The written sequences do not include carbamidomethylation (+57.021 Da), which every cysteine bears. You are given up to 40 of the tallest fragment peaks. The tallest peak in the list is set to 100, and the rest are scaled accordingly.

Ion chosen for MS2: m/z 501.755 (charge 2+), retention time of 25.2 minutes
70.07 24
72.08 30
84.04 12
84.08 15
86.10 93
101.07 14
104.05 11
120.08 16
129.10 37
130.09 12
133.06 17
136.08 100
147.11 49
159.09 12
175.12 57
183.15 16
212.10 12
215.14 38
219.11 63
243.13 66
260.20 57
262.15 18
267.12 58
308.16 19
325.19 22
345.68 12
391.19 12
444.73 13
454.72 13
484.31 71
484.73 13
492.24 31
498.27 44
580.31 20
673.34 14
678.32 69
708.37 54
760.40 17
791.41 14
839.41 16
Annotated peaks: 175.12 [y1 +R]; 262.15 [y2 +S]; 391.19 [y3 +E]; 492.24 [y4 +T]; 678.32 [y5 +W]; 791.41 [y6 +I]; 444.73 [y7++ +P]; 212.10 [b2 +NP]; 325.19 [b3 +I]; 308.16 [b3-NH3]; 498.27 [int PIWT]; 70.07 [imm P]; 84.04 [imm E-H2O]; 86.10 [imm L/I]; 159.09 [imm W]
Peptide: NPIWTESR [0.99]
Theoretical neutral mass: 1001.4930 Da
Explained intensity: 35%
Bond coverage: 7 of 7
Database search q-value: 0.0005
Source protein: Uncharacterized protein (PSYICH_LOCUS12585, A0A9P0D552)
Residues: 264-271
Organism: Psylliodes chrysocephalus
Precursor neutral mass: 1001.495 Da
Residues the ladder does not order: none

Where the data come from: Sample from Psylliodes chrysocephalus. Recorded for this sample: material: whole body, adult females (pool of 4). Protein digestion was performed with trypsin. Instrument = Q Exactive; fragmentation = HCD.